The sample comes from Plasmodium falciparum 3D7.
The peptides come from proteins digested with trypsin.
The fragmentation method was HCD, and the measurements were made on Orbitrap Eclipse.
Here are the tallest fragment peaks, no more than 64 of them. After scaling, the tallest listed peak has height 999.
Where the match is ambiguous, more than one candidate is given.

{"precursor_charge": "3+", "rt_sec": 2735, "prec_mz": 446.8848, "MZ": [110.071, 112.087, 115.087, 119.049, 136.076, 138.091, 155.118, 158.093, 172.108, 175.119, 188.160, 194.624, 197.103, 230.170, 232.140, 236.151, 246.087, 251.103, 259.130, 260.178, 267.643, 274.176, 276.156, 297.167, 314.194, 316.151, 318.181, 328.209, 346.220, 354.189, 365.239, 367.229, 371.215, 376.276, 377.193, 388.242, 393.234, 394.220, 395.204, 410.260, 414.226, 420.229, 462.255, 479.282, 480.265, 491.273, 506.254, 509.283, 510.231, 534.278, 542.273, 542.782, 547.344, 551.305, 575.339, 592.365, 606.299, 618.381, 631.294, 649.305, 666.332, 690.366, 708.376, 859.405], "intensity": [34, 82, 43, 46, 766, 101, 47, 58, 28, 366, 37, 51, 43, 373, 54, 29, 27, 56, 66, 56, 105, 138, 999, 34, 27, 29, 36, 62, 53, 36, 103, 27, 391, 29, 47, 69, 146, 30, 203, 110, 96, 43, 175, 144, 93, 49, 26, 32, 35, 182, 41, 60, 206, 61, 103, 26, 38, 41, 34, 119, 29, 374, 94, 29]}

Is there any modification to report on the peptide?
Yes, modified as follows: a TMT 6/10/11-plex tag on the N-terminus and phosphorylation on S2.

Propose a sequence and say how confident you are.
[+229.1629]-YS[+79.9663]IDYGRR
How sure: very high, 99%

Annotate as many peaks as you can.
imm. R-NH3 112.087
imm. Y 136.076
y1-NH3 158.093
y1 175.119
y3++ 194.624
intact tag 230.170
y4-NH3++ 267.643
y4++ 276.156
y2-NH3 314.194
a1 365.239
y3-NH3 371.215
int. YGR 377.193
y3 388.242
b1 393.234
p-H3PO4+++ 414.226
b2-H3PO4 462.255
y4-NH3 534.278
y4 551.305
b3-H3PO4 575.339
y5-NH3 649.305
y5 666.332
b4-H3PO4 690.366

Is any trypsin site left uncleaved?
The chain stayed uncut after R7, which makes 1.

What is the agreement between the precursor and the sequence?
Referenced to the computed m/z of 446.8850, the error is -0.5 ppm.